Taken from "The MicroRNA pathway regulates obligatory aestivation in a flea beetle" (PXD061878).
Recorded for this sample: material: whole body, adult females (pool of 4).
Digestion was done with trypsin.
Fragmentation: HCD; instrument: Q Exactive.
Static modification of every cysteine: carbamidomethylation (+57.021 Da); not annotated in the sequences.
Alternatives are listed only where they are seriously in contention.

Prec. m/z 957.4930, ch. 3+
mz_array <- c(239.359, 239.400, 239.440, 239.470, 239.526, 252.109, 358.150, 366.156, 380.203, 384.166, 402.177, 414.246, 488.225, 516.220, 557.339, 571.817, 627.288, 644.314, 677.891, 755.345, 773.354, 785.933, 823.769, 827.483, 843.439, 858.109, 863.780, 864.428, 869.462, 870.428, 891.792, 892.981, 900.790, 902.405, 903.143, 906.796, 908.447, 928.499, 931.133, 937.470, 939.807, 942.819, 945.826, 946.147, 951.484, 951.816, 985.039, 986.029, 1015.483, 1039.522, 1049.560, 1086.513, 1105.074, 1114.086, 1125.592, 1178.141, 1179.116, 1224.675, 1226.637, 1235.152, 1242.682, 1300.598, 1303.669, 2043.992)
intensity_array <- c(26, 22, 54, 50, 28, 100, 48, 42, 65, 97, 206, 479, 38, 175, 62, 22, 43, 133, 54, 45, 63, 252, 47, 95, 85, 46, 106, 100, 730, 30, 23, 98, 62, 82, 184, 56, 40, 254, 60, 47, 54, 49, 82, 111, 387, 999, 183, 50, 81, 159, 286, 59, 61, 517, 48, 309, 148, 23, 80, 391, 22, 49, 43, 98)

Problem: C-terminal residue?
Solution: Arginine, i.e. R.

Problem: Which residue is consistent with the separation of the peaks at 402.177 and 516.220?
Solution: The distance between the peaks is 114.043, which fits the residue mass of asparagine (N), 114.043.

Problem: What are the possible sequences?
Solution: YTHNKEELAVDSEIVSLDNRPVVSR (prob. 99%)

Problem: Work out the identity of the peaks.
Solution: 557.34 is y5; 827.48 is y7 +NR; 414.25 is y7++; 571.82 is y10++ +SLD; 677.89 is y12++ +IV; 785.93 is y14++ +SE; 843.44 is y15++ +D; 892.98 is y16++ +V; 928.50 is y17++ +A; 985.04 is y18++ +L; 1049.56 is y19++ +E; 1114.09 is y20++ +E; 1178.14 is y21++ +K; 1235.15 is y22++ +N; 823.77 is y22+++; 1303.67 is y23++ +H; 903.14 is y24+++ +T; 402.18 is b3 +YTH; 516.22 is b4 +N; 644.31 is b5 +K; 773.35 is b6 +E; 902.41 is b7 +E; 1015.48 is b8 +L; 1086.51 is b9 +A; 1300.60 is b11 +VD; 908.45 is b16++; 2043.99 is b18 +LD; 1125.59 is y10-NH3; 1224.68 is y11-NH3; 1105.07 is y20-H2O++; 1226.64 is y22-NH3++; 384.17 is b3-H2O; 627.29 is b5-NH3; 755.35 is b6-H2O; 488.23 is a4; 951.48 is prec-H2O+++; 951.82 is prec-NH3+++; 252.11 is int(HN); 380.20 is int(HNK)